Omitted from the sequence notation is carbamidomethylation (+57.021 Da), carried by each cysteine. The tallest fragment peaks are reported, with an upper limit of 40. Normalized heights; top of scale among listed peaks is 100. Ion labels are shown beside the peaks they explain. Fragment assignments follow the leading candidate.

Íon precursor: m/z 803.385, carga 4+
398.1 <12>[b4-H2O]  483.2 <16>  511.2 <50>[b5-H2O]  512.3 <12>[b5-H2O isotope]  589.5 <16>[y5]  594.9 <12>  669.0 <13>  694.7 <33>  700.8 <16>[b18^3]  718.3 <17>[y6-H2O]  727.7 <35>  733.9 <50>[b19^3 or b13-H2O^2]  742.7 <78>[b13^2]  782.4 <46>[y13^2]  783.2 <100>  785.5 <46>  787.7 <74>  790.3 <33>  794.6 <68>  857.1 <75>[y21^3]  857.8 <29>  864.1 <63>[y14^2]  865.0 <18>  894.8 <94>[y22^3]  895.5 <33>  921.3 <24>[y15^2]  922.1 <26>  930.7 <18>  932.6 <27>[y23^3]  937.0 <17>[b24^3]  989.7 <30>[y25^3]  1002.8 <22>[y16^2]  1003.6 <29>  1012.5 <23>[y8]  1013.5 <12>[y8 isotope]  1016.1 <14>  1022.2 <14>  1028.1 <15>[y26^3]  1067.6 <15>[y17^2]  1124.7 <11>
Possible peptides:
* EDGNILGHKLEYN[Deamidated]YNSHNVYIM[Oxidation]ADKQK - more likely than not
* EDGNILGHKLEYNYN[Deamidated]SHNVYIM[Oxidation]ADKQK - less likely
* EDGNILGHKLEYNYNSHN[Deamidated]VYIM[Oxidation]ADKQK - less likely
From protein: Green fluorescent protein (GFP, P42212); Location: 132-158; Taxon: Aequorea victoria; Neutral mass: 3209.511 Da

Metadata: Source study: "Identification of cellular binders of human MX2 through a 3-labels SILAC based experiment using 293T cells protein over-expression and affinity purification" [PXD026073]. Source organism: Homo sapiens. Experimental condition: strain: 293T; material: cell lysate; extract: streptavidin affinity purification. The proteins underwent trypsin digestion. Measurements were performed with LTQ Orbitrap Velos as the instrument. MS2 resolution: low (0.5 m/z tolerance).